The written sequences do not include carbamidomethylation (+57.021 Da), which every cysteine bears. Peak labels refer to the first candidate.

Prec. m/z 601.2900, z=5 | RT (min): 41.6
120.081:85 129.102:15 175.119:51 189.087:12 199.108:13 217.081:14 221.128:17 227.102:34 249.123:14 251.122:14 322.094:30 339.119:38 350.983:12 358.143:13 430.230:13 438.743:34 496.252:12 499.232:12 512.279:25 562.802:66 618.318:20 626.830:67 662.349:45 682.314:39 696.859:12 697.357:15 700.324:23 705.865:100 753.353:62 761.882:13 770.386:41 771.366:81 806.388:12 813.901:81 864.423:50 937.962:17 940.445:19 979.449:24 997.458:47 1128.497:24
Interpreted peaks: 120.081 F immonium, 175.119 y1, 189.087 internal TS, 199.108 internal PE-CO, 217.081 a2, 227.102 internal PE, 249.123 b4-NH3^2+, 358.143 internal PEM, 430.230 y7-NH3^2+, 438.743 y7^2+, 496.252 b4-H2O, 499.232 b9^2+, 512.279 y8^2+, 562.802 y9^2+, 618.318 y10-NH3^2+, 626.830 y10^2+, 662.349 y11^2+, 682.314 b6-H2O, 696.859 y12-H2O^2+, 697.357 y12-NH3^2+, 700.324 b6, 705.865 y12^2+, 753.353 b7-H2O, 770.386 y13^2+, 771.366 b7, 813.901 y14^2+, 864.423 y15^2+, 937.962 y16^2+, 979.449 b9-H2O, 997.458 b9, 1128.497 b10
Top hit: EDLRGEAPEMFTSESAQTFPVRHPDR
How sure: 0.99
Modifications: none
Elemental formula: C128H196N38O44S
Monoisotopic mass: 3001.3988 Da
Share of listed intensity explained: 87%
Cleavages seen: 14 of 25
Neutral mass: 3001.414 Da
Stretches of unproven order: E1-E6, P8-E9, P20-D25

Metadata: The sample material stems from Homo sapiens. enzyme=trypsin. Fragmentation was done with HCD.